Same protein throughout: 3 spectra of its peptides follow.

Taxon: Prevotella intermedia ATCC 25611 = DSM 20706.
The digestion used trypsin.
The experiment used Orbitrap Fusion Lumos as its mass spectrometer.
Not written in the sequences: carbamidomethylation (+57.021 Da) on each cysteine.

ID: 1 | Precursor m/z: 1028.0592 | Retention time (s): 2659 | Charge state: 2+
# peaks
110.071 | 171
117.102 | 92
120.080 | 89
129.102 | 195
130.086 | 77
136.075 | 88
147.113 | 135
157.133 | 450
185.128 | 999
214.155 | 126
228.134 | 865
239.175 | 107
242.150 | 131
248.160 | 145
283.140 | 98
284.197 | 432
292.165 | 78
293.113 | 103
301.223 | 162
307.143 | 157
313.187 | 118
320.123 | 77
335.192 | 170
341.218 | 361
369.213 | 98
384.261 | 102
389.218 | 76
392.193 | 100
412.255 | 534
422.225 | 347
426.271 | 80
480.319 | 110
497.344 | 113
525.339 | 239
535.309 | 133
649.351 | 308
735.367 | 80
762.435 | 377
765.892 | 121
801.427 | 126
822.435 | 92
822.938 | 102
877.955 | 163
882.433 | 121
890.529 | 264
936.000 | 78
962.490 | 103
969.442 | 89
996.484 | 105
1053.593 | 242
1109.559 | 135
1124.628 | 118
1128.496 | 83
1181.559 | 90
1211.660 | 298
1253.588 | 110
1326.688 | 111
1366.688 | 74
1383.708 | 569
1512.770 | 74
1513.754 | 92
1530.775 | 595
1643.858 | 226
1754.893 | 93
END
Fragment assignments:
- y1, 147.113
- y2, 248.160
- y3, 335.192
- y4, 422.225
- y5, 535.309
- y6, 649.351
- y7, 762.435
- y8, 890.529
- y9, 1053.593
- y10, 1124.628
- y11, 1211.660
- y12, 1326.688
- y13, 1383.708
- y14, 1530.775
- y14++, 765.892
- y15, 1643.858
- y15++, 822.435
- y17++, 936.000
- b2, 185.128
- b3, 284.197
- b4, 412.255
- b5, 525.339
- y1-H2O, 129.102
- y1-NH3, 130.086
- y13-NH3, 1366.688
- y14-H2O, 1512.770
- y14-NH3, 1513.754
- y16-NH3, 1754.893
- y16-NH3++, 877.955
- a2, 157.133
- a4, 384.261
- a5, 497.344
- int QL-CO, 214.155
- int VQ, 228.134
- int QL, 242.150
- int YK, 292.165
- int FGD, 320.123
- int IVQ, 341.218
- int QLF, 389.218
- imm. F, 120.080
- imm. Y, 136.075
- y15++ M+1, 822.938
Candidates, best first:
1) AIVQLFGDSAYKLNISSTK	secure, 99%

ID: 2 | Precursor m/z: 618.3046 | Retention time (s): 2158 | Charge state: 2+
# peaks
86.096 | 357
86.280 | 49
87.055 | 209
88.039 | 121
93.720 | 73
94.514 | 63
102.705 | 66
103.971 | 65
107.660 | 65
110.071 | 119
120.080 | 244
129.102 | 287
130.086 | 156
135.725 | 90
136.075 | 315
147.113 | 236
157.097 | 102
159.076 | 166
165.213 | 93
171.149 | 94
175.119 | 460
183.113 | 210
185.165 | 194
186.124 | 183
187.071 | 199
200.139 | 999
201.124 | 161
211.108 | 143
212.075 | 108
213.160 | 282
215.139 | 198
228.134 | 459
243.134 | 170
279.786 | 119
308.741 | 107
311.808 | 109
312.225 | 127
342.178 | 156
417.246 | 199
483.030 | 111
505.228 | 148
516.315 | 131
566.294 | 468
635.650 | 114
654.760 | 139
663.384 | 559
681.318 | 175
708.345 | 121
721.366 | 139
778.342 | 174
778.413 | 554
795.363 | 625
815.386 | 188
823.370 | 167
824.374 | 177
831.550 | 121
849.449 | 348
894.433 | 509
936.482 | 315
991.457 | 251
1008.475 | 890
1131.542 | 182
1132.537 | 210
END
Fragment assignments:
- y1, 175.119
- y4, 566.294
- y5, 681.318
- y6, 795.363
- y7, 894.433
- y8, 1008.475
- b2, 228.134
- b3, 342.178
- y6-NH3, 778.342
- y8-NH3, 991.457
- b2-NH3, 211.108
- a1, 87.055
- a2, 200.139
- imm. L/I, 86.096
- imm. D, 88.039
- imm. Y, 136.075
Candidates, best first:
1) NLNVNDYIDR	secure, 99%
Apparently also in the isolation window: ADNSADFLIDR/2 at m/z 618.80, with b2 187.071, y4 516.315, y5 663.384, y6 778.413, y7 849.449, y8 936.482

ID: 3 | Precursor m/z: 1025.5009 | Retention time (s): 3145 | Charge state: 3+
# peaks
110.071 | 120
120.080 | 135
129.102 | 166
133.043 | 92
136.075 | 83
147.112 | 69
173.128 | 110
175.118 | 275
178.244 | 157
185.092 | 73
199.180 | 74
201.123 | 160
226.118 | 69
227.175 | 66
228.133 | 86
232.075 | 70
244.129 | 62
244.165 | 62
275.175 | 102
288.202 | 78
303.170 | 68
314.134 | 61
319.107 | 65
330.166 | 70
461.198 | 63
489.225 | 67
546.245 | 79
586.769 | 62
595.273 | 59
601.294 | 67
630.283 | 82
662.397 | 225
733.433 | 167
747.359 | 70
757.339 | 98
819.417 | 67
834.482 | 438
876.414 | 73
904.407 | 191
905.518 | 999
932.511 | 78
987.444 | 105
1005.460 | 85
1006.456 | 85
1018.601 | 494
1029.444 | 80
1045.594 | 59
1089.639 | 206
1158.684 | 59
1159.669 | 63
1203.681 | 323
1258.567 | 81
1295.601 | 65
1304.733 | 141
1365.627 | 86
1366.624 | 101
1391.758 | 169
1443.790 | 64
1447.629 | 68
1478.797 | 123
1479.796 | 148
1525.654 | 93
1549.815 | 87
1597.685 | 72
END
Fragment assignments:
- y1, 175.118
- y2, 288.202
- y5, 662.397
- y6, 733.433
- y7, 834.482
- y8, 905.518
- y9, 1018.601
- y10, 1089.639
- y11, 1203.681
- y12, 1304.733
- y13, 1391.758
- y14, 1478.797
- b4, 489.225
- b5, 546.245
- b7, 757.339
- b8, 904.407
- b9, 1005.460
- b13, 1365.627
- b14, 1525.654
- b9-H2O, 987.444
- b11-H2O++, 595.273
- a8, 876.414
- int LI-CO, 199.180
- int ATA-H2O, 226.118
- int LI, 227.175
- int NL, 228.133
- int AC, 232.075
- int ATA, 244.129
- int SAC, 319.107
- imm. H, 110.071
- imm. F, 120.080
- imm. C(cam), 133.043
- b9 M+1, 1006.456
- b13 M+1, 1366.624
- y14 M+1, 1479.796
Candidates, best first:
1) FGFHGPNFTTTSACASSTNAIATAFNLIR	secure, 99%

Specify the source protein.
3-oxoacyl-[acyl-carrier-protein] synthase 2 (fabF, A0A2D3LI89).

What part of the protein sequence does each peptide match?
NLNVNDYIDR (56-65), FGFHGPNFTTTSACASSTNAIATAFNLIR (153-181), AIVQLFGDSAYKLNISSTK (320-338).

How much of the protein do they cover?
Coverage: 58 of 420 residues, 14%.